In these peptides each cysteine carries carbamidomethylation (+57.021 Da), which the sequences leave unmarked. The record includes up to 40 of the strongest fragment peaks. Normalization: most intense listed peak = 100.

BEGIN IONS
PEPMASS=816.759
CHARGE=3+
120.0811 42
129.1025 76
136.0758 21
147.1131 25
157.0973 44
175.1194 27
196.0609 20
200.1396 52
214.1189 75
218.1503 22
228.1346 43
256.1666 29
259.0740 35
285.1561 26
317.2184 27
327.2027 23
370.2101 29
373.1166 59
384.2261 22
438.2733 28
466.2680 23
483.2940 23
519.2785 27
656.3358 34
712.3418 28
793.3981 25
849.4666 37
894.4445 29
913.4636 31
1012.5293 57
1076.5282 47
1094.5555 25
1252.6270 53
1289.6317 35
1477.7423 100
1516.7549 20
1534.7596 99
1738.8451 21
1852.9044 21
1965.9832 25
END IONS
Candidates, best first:
* GVVNIINGFGPGAGTSLTHHSDVAK (confidence 0.99)
Elemental formula: C107H170N32O34
Calculated monoisotopic mass: 2447.2557 Da
Neutral mass: 2447.255 Da
Ion assignments:
y1	147.1131
y2	218.1503
y3	317.2184
y5	519.2785
y6	656.3358
y7	793.3981
y8	894.4445
y10	1094.5555
y12	1252.6270
y15	1477.7423
y16	1534.7596
y18	1738.8451
y19	1852.9044
y20	1965.9832
b2	157.0973
b3	256.1666
b4	370.2101
b5	483.2940
y2-H2O	200.1396
y16-H2O	1516.7549
b5-NH3	466.2680
a2	129.1025
VN internal	214.1189
NI internal	228.1346
ING internal	285.1561
VNI internal	327.2027
immonium F	120.0811

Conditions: Organisms in this study: Spodoptera frugiperda and Trichoplusia ni. Experimental condition: strain: Sf21; material: cells; extract: tryptic peptides, high pH reversed-phase prefractionated; method: MaxQuant Andromeda peak list, HCD FTMS. Enzymatic digestion was performed using trypsin. Charge deconvolution was applied to those fragments whose charge was readable.